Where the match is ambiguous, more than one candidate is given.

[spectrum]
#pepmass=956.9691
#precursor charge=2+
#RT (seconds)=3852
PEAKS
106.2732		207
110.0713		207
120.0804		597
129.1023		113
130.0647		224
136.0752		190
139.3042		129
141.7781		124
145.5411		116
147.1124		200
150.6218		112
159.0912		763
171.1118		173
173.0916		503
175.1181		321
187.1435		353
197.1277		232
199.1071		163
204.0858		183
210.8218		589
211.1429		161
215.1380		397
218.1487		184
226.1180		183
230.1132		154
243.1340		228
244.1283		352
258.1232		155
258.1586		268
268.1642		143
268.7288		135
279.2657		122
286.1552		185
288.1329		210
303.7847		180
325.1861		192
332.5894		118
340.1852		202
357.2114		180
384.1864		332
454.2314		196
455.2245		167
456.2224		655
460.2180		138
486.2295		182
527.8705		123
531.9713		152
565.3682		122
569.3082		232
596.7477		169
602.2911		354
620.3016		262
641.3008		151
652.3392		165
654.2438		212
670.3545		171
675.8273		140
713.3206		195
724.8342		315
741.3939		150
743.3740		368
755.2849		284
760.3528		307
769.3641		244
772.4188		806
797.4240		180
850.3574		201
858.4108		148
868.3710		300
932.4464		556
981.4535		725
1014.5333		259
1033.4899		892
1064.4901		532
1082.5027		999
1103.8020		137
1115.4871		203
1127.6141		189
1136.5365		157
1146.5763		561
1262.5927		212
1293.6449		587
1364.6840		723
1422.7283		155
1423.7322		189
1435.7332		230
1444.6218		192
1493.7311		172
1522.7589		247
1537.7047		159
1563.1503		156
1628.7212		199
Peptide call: SGVFSAAFITC[Carbamidomethyl]PNLETAK [high]
Modifications: carbamidomethylation on C11; Molecular formula: C85H133N21O27S; Precursor mass error: -8.6 ppm; Intensity explained: 29%; From protein: Protein CutA homolog (LOC116297729, A0A6P8I2X6); Protein positions: 30-47; Order not fixed by the main ion series: S1-V3, S5-A6, P12-T16
Interpreted peaks: 120.0804: imm(F); 129.1023: y1-H2O; 147.1124: y1; 218.1487: y2; 226.1180: b3-H2O; 230.1132: internal SAA; 244.1283: b3; 325.1861: internal PNL; 454.2314: internal PNLE; 460.2180: b5-H2O; 602.2911: b7-H2O; 620.3016: b7; 772.4188: y7; 932.4464: y8; 1033.4899: y9; 1146.5763: y10; 1293.6449: y11; 1364.6840: y12; 1522.7589: y14

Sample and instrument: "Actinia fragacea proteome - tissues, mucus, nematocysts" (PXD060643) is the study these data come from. Taxon: Actinia fragacea. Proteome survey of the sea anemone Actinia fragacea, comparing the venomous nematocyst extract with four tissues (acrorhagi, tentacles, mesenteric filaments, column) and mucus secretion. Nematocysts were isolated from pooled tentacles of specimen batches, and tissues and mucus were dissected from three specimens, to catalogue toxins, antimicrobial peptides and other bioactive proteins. Sample details: extract: SDT buffer protein extract, trypsin digest. Digestion: trypsin. How were the spectra acquired? On Q Exactive HF, using HCD.